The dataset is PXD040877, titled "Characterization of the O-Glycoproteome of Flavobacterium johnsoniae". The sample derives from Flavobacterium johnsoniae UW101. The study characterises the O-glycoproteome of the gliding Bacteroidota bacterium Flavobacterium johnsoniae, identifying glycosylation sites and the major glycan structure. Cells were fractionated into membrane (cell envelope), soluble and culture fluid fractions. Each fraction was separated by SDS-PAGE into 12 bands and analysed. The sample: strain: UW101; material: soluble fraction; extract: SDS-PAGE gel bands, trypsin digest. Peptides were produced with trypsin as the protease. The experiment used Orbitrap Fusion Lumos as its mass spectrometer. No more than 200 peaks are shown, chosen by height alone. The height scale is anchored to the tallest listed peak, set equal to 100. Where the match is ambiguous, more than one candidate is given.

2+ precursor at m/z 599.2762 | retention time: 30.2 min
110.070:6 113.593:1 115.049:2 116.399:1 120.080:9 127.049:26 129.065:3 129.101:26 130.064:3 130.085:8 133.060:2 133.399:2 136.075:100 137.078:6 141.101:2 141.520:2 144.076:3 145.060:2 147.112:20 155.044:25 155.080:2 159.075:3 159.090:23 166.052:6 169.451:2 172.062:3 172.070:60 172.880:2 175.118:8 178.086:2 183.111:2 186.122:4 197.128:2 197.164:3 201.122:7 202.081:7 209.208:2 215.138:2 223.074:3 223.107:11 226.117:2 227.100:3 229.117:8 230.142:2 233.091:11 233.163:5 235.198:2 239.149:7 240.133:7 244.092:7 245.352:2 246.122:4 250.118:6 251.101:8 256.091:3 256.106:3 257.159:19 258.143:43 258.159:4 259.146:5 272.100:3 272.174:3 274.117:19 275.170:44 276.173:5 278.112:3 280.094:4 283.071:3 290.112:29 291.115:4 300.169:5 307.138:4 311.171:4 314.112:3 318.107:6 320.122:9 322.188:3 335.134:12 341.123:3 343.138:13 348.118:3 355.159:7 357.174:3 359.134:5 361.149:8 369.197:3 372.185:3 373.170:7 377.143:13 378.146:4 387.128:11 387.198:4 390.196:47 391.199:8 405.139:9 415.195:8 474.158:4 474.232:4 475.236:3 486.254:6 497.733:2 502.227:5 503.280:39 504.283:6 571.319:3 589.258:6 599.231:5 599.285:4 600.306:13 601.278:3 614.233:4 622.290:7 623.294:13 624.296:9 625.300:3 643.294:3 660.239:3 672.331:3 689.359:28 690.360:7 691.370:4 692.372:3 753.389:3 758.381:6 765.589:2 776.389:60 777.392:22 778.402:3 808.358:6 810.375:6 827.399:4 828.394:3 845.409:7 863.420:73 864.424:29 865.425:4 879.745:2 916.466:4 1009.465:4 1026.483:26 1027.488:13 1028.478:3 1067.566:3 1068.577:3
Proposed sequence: GNYSSWLDQK
ID confidence: 0.99
Backbone bonds with an ion: 8 of 9 | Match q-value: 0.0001 | Source protein: Energy-dependent translational throttle protein EttA (ettA, A5FFT5) | Position in protein: 251-260 | Organism: Flavobacterium johnsoniae
Annotated peaks:
129.101	y1-H2O
130.085	y1-NH3
136.075	Y immonium
137.078	Y immonium isotope
144.076	a2
147.112	y1
155.044	b2-NH3
159.090	W immonium
172.070	b2
201.122	internal LD-CO
223.107	internal YS-CO
229.117	internal LD
233.091	internal YS-H2O
244.092	internal DQ
246.122	internal SW-CO
250.118	internal NY-CO
251.101	internal YS
256.106	internal SW-H2O
257.159	y2-H2O
258.143	y2-NH3
258.159	y2-H2O isotope
259.146	y2-NH3 isotope
272.174	internal WL-CO
274.117	internal SW
275.170	y2
276.173	y2 isotope
278.112	internal NY
300.169	internal WL
307.138	a3
318.107	b3-NH3
335.134	b3
343.138	internal SSW-H2O
357.174	internal LDQ
361.149	internal SSW
372.185	y3-H2O
373.170	y3-NH3
387.198	internal SWL
390.196	y3
391.199	y3 isotope
405.139	b4-NH3
415.195	internal WLD
474.232	internal SSWL
486.254	y4-NH3
502.227	internal SWLD
503.280	y4
504.283	y4 isotope
672.331	y5-NH3
689.359	y5
690.360	y5 isotope
758.381	y6-H2O
776.389	y6
777.392	y6 isotope
778.402	y6 2nd isotope
808.358	b7
845.409	y7-H2O
863.420	y7
864.424	y7 isotope
865.425	y7 2nd isotope
1009.465	y8-NH3
1026.483	y8
1027.488	y8 isotope